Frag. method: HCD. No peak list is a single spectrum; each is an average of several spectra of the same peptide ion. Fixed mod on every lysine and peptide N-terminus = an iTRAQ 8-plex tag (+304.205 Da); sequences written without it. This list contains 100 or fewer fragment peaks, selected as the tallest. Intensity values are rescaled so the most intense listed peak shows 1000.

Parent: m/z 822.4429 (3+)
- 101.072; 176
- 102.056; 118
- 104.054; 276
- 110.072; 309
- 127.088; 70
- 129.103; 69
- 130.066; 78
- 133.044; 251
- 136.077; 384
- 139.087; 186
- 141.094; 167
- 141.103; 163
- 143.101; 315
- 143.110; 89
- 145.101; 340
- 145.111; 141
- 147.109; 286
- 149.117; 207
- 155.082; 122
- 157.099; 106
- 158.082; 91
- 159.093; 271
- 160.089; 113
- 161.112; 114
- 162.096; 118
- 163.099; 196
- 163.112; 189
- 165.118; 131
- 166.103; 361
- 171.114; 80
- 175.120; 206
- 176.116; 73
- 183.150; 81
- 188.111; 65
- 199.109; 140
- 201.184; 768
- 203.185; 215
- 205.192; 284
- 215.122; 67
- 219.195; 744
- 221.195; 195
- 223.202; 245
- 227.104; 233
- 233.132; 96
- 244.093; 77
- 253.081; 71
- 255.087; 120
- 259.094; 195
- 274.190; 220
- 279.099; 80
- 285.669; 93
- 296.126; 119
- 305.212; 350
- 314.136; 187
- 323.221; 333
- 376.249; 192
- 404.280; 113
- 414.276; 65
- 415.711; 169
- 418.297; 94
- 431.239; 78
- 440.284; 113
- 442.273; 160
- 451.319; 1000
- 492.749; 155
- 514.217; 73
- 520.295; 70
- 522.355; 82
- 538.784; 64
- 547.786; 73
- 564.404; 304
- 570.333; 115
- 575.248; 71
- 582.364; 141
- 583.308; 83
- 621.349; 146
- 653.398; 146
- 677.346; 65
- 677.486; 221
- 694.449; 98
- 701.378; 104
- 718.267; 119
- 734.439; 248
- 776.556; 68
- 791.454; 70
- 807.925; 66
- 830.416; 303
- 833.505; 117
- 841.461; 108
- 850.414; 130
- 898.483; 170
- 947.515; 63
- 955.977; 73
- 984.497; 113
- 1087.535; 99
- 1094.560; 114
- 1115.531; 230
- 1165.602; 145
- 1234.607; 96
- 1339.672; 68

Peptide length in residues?
Number of residues: 16.

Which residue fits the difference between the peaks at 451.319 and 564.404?
Gap of 113.085 observed, consistent with residue mass 113.084 for leucine or isoleucine (L/I).

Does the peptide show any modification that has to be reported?
No, none to report.

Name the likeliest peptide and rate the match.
{"HQMEPGMPESFNVLLK": "99%"}

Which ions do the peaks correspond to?
101.072 (imm. Q), 102.056 (imm. E), 104.054 (imm. M), 110.072 (imm. H), 274.190 (y2-NH3²⁺), 285.669 (b2²⁺), 296.126 (int(PES-H2O)), 305.212 (intact tag), 314.136 (int(PES)), 414.276 (a1), 415.711 (b4²⁺), 440.284 (int(NVLL)), 442.273 (b1), 451.319 (y1), 492.749 (b6²⁺), 564.404 (y2), 570.333 (b2), 575.248 (int(PESFN)), 677.486 (y3), 701.378 (b3), 776.556 (y4), 830.416 (b4), 984.497 (b6), 1087.535 (a7), 1115.531 (b7)